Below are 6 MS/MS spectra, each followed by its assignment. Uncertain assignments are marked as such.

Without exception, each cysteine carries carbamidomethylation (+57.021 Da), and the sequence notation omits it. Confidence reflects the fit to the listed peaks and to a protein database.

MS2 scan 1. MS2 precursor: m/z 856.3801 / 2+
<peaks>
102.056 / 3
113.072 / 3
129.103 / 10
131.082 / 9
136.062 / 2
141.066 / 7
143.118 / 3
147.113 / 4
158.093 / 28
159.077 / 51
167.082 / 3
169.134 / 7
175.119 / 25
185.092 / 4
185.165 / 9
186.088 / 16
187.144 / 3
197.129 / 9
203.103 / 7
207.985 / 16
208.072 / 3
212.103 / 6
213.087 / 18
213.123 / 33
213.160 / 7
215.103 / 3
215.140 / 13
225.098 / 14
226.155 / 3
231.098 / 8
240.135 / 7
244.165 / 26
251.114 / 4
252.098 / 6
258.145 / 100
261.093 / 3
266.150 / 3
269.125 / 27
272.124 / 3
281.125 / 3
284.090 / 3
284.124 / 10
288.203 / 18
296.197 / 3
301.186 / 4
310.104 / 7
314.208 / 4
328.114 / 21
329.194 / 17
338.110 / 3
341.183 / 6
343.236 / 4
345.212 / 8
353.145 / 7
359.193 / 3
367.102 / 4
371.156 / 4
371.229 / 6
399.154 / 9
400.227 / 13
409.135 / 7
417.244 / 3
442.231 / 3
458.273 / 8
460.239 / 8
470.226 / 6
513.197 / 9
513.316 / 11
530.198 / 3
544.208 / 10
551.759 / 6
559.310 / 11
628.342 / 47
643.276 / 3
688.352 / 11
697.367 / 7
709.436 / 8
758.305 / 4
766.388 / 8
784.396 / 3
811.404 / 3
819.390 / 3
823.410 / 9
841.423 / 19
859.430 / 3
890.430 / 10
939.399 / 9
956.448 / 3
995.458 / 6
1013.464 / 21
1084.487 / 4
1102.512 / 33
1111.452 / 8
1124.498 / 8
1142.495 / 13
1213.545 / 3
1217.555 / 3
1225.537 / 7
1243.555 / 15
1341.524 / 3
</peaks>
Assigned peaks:
| m/z | ion |
|---|---|
| 102.056 | imm. E |
| 131.082 | a2 |
| 141.066 | b2-H2O |
| 158.093 | y1-NH3 |
| 159.077 | b2 |
| 175.119 | y1 |
| 185.165 | internal VI-CO |
| 187.144 | internal IT-CO |
| 197.129 | internal IT-H2O |
| 203.103 | internal TE-CO |
| 212.103 | internal PN |
| 213.087 | internal TE-H2O |
| 213.160 | internal VI |
| 215.140 | internal IT |
| 231.098 | internal TE |
| 240.135 | b3-H2O |
| 258.145 | b3 |
| 288.203 | y2 |
| 296.197 | internal VIT-H2O |
| 314.208 | internal VIT |
| 343.236 | a4 |
| 371.229 | b4 |
| 417.244 | y3 |
| 628.342 | y5 |
| 697.367 | y6-H3PO4 |
| 784.396 | y7-H3PO4 |
| 841.423 | y8-H3PO4 |
| 939.399 | y8 |
| 956.448 | y9-H3PO4 |
| 1013.464 | y10-H3PO4 |
| 1111.452 | y10 |
| 1243.555 | y12-H3PO4 |
| 1341.524 | y12 |
Top candidate: SAVITEGDGSS[Phospho]PNELR
How sure: 95%

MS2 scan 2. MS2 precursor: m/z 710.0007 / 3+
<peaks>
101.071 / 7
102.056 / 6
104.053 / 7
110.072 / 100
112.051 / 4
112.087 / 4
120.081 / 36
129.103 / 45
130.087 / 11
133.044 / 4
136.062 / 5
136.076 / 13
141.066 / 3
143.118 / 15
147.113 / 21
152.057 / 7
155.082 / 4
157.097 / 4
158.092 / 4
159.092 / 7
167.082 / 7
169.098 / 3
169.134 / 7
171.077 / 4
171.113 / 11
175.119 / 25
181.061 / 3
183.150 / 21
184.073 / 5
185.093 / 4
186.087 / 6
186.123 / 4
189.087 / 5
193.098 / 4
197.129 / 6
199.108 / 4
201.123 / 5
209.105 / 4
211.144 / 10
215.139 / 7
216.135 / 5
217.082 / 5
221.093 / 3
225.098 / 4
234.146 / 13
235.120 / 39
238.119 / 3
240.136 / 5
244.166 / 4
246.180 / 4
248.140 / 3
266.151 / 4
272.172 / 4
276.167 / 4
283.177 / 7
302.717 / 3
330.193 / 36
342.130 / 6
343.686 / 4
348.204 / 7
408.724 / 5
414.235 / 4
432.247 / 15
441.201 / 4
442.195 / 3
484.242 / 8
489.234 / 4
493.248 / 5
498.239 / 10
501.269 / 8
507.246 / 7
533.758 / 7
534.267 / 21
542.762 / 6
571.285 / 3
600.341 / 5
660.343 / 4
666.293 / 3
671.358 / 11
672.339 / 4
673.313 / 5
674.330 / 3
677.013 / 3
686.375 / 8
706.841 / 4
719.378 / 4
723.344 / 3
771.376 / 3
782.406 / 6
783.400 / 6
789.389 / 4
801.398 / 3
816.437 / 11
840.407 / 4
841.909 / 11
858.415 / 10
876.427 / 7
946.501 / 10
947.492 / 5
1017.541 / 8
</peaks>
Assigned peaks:
| m/z | ion |
|---|---|
| 101.071 | imm. Q |
| 102.056 | imm. E |
| 110.072 | imm. H |
| 120.081 | imm. F |
| 129.103 | y1-H2O |
| 130.087 | y1-NH3 |
| 143.118 | internal AV-CO |
| 147.113 | y1 |
| 157.097 | internal PS-CO |
| 167.082 | internal PS-H2O |
| 171.077 | internal TS-H2O |
| 171.113 | internal AV |
| 183.150 | internal PL-CO |
| 185.093 | internal PS |
| 189.087 | internal TS |
| 199.108 | internal PT |
| 209.105 | internal HA |
| 211.144 | internal PL |
| 216.135 | y2-H2O |
| 217.082 | internal ES |
| 225.098 | internal SH |
| 234.146 | y2 |
| 235.120 | b2 |
| 330.193 | b3-H2O |
| 348.204 | b3 |
| 414.235 | y4-H2O |
| 432.247 | y4 |
| 442.195 | internal PSAGE |
| 498.239 | b10-H2O²⁺ |
| 501.269 | y5-H3PO4 |
| 507.246 | b10²⁺ |
| 533.758 | b11-H2O²⁺ |
| 542.762 | b11²⁺ |
| 600.341 | y6-H3PO4 |
| 660.343 | b7 |
| 706.841 | b14-H2O²⁺ |
| 771.376 | b8-H2O |
| 789.389 | b8 |
| 841.909 | y17-H3PO4²⁺ |
| 858.415 | b9-H2O |
| 876.427 | b9 |
| 946.501 | y9-H3PO4 |
| 947.492 | y9-H3PO4 iso1 |
| 1017.541 | y10-H3PO4 |
Top candidate: HPLPSAGESHAFQAVS[Phospho]PTSK
How sure: 99%

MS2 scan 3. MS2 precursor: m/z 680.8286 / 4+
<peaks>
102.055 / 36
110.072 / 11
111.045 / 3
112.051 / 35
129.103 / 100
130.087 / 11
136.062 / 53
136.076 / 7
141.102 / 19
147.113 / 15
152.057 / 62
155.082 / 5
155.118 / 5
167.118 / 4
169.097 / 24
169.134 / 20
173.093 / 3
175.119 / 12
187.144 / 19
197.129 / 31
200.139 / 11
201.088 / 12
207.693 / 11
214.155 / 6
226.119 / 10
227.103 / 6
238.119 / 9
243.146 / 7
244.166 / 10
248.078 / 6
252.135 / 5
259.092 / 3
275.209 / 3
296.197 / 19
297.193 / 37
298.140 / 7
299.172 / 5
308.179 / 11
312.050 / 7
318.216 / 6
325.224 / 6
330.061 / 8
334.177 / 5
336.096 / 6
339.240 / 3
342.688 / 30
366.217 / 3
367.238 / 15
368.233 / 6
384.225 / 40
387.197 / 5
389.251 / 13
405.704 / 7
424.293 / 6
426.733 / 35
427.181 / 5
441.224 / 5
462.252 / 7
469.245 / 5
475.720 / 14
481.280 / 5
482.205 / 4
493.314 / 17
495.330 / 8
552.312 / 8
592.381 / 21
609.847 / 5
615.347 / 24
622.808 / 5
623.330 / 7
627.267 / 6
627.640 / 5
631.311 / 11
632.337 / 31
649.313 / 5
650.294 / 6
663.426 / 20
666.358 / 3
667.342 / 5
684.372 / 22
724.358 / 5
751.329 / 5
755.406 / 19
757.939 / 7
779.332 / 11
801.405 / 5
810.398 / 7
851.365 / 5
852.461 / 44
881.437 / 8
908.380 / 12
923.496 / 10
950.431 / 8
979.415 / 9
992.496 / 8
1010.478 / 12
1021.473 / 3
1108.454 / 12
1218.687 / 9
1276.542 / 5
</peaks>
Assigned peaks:
| m/z | ion |
|---|---|
| 102.055 | imm. E |
| 129.103 | y1-H2O |
| 130.087 | y1-NH3 |
| 147.113 | y1 |
| 275.209 | y2 |
| 296.197 | internal PVV |
| 297.193 | internal PAK |
| 298.140 | internal PAE |
| 299.172 | y5-H2O²⁺ |
| 308.179 | y5²⁺ |
| 325.224 | internal KPV |
| 336.096 | internal PAS[Phospho] |
| 342.688 | y6-H3PO4²⁺ |
| 367.238 | internal PVVA |
| 384.225 | b4-H3PO4 |
| 389.251 | y3 |
| 405.704 | b8-H3PO4²⁺ |
| 424.293 | internal KPVV |
| 426.733 | y8-H3PO4²⁺ |
| 427.181 | internal PAEE |
| 441.224 | b9-H3PO4²⁺ |
| 462.252 | y9-H3PO4²⁺ |
| 469.245 | internal PENK |
| 475.720 | y8²⁺ |
| 481.280 | b5-H3PO4 |
| 482.205 | b4 |
| 493.314 | internal PAKPV |
| 552.312 | b6-H3PO4 |
| 592.381 | internal PAKPVV |
| 609.847 | y12-H3PO4²⁺ |
| 615.347 | y5 |
| 627.267 | internal PAEEAE |
| 650.294 | b6 |
| 684.372 | y6-H3PO4 |
| 751.329 | a7 |
| 755.406 | y7-H3PO4 |
| 757.939 | y15-H3PO4²⁺ |
| 779.332 | b7 |
| 810.398 | b8-H3PO4 |
| 852.461 | y8-H3PO4 |
| 881.437 | b9-H3PO4 |
| 908.380 | b8 |
| 923.496 | y9-H3PO4 |
| 950.431 | y8 |
| 979.415 | b9 |
| 1010.478 | b10-H3PO4 |
| 1021.473 | y9 |
| 1108.454 | b10 |
| 1218.687 | y12-H3PO4 |
| 1276.542 | b12 |
Top candidate: KTAT[Phospho]PAEEAEPAKPVVAPAS[Phospho]PENKK
How sure: 75%
Lower-ranked matches: KT[Phospho]ATPAEEAEPAKPVVAPAS[Phospho]PENKK, probability 20%
Localization is not certain.

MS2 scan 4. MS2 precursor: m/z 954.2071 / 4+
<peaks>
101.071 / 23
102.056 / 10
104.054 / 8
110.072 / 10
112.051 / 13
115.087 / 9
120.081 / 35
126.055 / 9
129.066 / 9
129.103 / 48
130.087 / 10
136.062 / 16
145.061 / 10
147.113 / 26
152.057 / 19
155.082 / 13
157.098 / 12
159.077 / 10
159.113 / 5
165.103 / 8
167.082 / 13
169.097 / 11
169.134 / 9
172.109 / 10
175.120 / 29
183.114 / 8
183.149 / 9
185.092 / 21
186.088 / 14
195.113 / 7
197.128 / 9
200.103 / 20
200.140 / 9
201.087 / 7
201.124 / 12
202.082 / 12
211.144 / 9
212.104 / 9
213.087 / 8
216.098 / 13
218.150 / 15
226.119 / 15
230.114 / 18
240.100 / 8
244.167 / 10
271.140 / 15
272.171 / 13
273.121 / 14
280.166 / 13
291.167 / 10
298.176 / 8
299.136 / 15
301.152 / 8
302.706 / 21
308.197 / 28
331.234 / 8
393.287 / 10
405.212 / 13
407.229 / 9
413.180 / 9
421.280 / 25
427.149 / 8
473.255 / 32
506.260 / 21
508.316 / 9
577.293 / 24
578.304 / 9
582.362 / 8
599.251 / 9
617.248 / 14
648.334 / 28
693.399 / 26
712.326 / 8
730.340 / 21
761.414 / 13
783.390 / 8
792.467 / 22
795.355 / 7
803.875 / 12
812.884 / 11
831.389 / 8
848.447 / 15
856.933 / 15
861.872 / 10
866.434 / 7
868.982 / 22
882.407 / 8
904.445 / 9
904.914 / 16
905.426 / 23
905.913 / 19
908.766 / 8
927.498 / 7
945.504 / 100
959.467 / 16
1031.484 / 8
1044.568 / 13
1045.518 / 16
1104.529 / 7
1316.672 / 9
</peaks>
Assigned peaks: no ion series assigned
Top candidate: none found

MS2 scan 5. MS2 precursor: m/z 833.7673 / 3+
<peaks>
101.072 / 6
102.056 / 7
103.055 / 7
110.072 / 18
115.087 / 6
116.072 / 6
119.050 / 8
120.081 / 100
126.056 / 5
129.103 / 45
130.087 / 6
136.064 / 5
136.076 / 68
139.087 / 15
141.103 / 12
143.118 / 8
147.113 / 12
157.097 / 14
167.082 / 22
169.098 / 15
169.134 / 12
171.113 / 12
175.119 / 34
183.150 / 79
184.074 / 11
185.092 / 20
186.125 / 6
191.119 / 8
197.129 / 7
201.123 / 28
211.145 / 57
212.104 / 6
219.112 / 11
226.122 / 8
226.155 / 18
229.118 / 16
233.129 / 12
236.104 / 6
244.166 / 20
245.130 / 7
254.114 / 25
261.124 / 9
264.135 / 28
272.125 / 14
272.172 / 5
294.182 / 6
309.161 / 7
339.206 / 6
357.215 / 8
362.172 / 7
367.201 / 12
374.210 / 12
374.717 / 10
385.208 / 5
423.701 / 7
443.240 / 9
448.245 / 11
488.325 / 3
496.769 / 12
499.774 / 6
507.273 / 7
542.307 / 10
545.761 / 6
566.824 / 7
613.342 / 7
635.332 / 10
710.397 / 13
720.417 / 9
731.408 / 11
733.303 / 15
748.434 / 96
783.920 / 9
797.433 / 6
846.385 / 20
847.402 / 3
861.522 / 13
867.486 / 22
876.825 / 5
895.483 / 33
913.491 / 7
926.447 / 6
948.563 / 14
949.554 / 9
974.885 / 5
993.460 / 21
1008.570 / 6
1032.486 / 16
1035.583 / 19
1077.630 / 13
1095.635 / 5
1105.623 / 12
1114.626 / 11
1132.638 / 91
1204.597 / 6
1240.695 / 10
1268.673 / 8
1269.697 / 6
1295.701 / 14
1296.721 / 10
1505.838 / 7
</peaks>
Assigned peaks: no ion series assigned
Top candidate: no peptide assigned

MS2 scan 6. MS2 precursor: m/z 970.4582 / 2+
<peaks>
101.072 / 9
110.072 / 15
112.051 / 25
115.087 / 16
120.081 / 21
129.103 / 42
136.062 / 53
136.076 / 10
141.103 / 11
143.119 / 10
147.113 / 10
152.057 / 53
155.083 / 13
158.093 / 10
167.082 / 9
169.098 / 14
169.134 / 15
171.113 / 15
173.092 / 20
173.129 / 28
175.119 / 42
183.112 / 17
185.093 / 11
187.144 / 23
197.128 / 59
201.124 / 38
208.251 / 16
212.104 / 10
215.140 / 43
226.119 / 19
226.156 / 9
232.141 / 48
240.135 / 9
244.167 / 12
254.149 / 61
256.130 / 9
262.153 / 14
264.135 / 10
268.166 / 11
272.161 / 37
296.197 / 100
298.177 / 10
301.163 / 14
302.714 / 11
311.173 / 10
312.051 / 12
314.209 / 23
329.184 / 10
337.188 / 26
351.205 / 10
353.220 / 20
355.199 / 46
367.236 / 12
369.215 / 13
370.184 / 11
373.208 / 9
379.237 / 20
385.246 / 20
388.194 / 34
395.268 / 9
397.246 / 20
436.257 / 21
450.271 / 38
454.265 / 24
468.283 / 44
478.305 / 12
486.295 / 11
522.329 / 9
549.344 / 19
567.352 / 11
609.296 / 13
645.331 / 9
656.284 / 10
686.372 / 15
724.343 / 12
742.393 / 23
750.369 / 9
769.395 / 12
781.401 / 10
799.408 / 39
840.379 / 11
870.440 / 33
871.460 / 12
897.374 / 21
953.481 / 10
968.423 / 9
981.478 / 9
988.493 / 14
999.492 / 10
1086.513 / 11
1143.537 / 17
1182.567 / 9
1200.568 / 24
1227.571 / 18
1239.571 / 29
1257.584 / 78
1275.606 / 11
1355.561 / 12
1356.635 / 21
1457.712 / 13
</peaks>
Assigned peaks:
| m/z | ion |
|---|---|
| 143.119 | internal VA-CO |
| 155.083 | internal GP |
| 158.093 | y1-NH3 |
| 167.082 | internal PS-H2O |
| 171.113 | internal VA |
| 173.092 | internal AT |
| 173.129 | internal TV-CO |
| 175.119 | y1 |
| 183.112 | internal TV-H2O |
| 185.093 | internal PS |
| 187.144 | a2 |
| 197.128 | b2-H2O |
| 201.124 | internal TV |
| 215.140 | b2 |
| 226.119 | internal AGP |
| 232.141 | y2 |
| 254.149 | internal TVA-H2O |
| 272.161 | internal TVA |
| 296.197 | b3-H2O |
| 301.163 | y3-H3PO4 |
| 314.209 | b3 |
| 329.184 | internal ATVG |
| 355.199 | internal PSGL |
| 367.236 | b4-H2O |
| 373.208 | internal TVAT |
| 385.246 | b4 |
| 388.194 | y4-H3PO4 |
| 468.283 | b5-H2O |
| 486.295 | b5 |
| 567.352 | b6-H2O |
| 645.331 | y7-H3PO4 |
| 656.284 | y6 |
| 742.393 | y8-H3PO4 |
| 799.408 | y9-H3PO4 |
| 870.440 | y10-H3PO4 |
| 897.374 | y9 |
| 968.423 | y10 |
| 999.492 | y11-H3PO4 |
| 1086.513 | y12-H3PO4 |
| 1143.537 | y13-H3PO4 |
| 1200.568 | y14-H3PO4 |
| 1257.584 | y15-H3PO4 |
| 1355.561 | y15 |
| 1457.712 | y17-H3PO4 |
Top candidate: LTVATVGGGSEAGPSGLSS[Phospho]GR
How sure: 90%
Lower-ranked matches: LTVATVGGGSEAGPSGLS[Phospho]SGR, probability 5%
Localization is not certain.

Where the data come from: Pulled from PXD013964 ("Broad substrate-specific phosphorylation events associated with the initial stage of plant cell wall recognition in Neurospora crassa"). The sample comes from Neurospora crassa. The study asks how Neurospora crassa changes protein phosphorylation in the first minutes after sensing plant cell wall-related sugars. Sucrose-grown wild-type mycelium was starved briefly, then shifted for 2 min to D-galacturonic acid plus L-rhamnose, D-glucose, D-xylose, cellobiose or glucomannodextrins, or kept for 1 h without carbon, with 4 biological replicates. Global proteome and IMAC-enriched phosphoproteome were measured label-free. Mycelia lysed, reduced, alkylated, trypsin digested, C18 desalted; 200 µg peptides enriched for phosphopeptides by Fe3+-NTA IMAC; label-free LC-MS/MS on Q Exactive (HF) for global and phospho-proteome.